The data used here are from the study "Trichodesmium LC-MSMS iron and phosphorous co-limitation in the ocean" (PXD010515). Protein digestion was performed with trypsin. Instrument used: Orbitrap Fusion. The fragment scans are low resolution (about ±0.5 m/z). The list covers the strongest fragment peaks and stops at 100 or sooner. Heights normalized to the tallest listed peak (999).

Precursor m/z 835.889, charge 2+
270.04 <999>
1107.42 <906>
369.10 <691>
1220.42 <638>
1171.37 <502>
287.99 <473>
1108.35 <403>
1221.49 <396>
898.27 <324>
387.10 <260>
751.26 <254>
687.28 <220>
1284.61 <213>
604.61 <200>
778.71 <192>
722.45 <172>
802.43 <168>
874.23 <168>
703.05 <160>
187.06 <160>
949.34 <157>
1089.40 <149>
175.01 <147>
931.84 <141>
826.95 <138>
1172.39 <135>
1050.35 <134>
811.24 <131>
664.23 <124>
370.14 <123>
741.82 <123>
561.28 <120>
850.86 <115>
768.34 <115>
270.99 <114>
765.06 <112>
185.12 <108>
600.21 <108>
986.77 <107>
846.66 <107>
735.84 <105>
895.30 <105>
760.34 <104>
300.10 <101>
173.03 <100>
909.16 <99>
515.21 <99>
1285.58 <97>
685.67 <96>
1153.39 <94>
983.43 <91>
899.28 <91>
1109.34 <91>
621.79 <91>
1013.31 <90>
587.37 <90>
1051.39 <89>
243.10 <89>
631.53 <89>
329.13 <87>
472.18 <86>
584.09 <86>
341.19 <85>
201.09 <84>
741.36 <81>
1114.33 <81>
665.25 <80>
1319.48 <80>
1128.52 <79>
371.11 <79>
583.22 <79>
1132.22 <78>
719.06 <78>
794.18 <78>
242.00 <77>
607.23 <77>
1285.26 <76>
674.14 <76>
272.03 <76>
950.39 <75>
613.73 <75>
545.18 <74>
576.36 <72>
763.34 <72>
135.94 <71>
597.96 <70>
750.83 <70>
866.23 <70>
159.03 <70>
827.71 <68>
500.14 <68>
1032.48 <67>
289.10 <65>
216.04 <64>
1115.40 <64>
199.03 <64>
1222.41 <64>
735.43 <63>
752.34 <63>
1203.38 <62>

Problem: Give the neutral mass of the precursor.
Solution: By the relation M = (m/z − 1.00728) × 2, M is 1669.763 Da.

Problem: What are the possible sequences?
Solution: {"DATVIGTDFSGAM(ox)VDR": "99%"}

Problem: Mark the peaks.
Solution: 159.03 a_2, 175.01 y_1, 187.06 b_2, 270.04 b_3-H2O, 287.99 b_3, 369.10 b_4-H2O, 370.14 b_4-H2O+i, 387.10 b_4, 472.18 a_5, 500.14 b_5, 607.23 y_5, 664.23 y_6, 751.26 y_7, 752.34 y_7+i, 826.95 precursor-H2O²⁺, 898.27 y_8, 899.28 y_8+i, 1013.31 y_9, 1107.42 a_12, 1114.33 y_10, 1115.40 y_10+i, 1153.39 y_11-H2O, 1171.37 y_11, 1172.39 y_11+i, 1284.61 y_12

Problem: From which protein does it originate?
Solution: Pentapeptide repeat (Tery_2129, Q113G1), residues 122 to 137.

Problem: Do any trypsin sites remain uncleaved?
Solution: None were missed.

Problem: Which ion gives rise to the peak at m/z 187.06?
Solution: The signal at m/z 187.06 is annotated b_2: the first 2 residues (DA), charge 1+.